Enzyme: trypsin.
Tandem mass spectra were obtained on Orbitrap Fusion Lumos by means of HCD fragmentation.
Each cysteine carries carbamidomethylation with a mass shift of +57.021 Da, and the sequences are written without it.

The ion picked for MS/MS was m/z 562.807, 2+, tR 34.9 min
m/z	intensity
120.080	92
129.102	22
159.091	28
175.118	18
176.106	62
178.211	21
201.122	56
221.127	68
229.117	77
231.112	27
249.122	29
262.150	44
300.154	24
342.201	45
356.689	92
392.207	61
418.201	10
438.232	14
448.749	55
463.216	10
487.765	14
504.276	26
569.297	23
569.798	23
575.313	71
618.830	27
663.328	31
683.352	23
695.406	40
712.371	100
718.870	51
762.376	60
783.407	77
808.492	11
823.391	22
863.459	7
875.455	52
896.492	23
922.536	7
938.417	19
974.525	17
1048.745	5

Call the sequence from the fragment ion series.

Precursor: m/z 562.807; charge: 2+; neutral mass: 1123.599 Da.

y series, read from the C-terminus, beginning at water plus a proton (19.018):
y1 175.118: +156.100 = R
y2 262.150: +87.032 = S
y4 504.276: +242.126 = a mass that would fit E + L/I, or K + N
y5 575.313: +71.037 = A
y6 712.371: +137.058 = H
y7 783.407: +71.036 = A
y8 896.492: +113.085 = L/I
The last y ion falls 228.11 short of MH+, which corresponds to a mass that would fit D + L/I, or E + V

b ladder, read from the N-terminal end, beginning with a proton (1.007):
b2 229.117: +228.110 = a mass that would fit D + L/I, or E + V, or M + P
b3 342.201: +113.084 = L/I
b(n) 863.459: +521.258 = a stretch of undetermined residues
The whole peptide (MH+ - H2O) lies 243.14 above the last b ion, matching a mass that would fit D + K, or R + S

So far the sequence reads [gap 228.110]LAHA[gap 242.126]SR, with masses in place of the unread parts. I and L are not distinguished.

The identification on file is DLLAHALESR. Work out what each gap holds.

- DL: calculated 228.111, observed 228.110
- LE: calculated 242.127, observed 242.126
Whole peptide: calculated 1123.599 Da, measured 1123.599.

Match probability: 0.99
Ion assignments: 712.371 [y6] | 356.689 [y6^2+] | 229.117 [b2] | 783.407 [y7] | 575.313 [y5] | 392.207 [y7^2+] | 201.122 [a2] | 448.749 [y8^2+] | 342.201 [b3] | 262.150 [y2] | 504.276 [y4] | 896.492 [y8] | 175.118 [y1] | 863.459 [b8]
Probably mixed in: GELKVPAINVNDSVTK, charge 3, m/z 561.98; its peaks: 300.154 [b3] | 663.328 [y6] | 695.406 [b7] | 808.492 [b8] | 922.536 [b9]